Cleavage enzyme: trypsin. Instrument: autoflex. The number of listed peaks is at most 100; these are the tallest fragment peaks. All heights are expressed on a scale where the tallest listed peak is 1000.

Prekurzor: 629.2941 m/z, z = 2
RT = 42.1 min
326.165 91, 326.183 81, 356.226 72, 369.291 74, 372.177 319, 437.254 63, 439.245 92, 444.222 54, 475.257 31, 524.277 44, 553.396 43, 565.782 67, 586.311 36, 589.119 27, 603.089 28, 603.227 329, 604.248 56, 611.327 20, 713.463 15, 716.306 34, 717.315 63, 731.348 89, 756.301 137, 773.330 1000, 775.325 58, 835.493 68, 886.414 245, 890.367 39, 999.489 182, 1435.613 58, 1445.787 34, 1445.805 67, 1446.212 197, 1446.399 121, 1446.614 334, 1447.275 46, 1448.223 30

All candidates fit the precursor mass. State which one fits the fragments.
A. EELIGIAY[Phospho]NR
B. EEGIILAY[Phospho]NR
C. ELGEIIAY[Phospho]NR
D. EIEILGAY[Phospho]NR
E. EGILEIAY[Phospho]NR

A, that is, EELIGIAY[Phospho]NR. b and y ions matched: 6 for A, 3 for B, 2 for C, 4 for D and 2 for E.

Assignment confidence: 99%
Annotation: 603.227 y(4)+, 716.306 y(5)+, 773.330 y(6)+, 886.414 y(7)+, 999.489 y(8)+, 372.177 b(3)+, 756.301 y(6)-NH3+, 524.277 b(5)-H2O+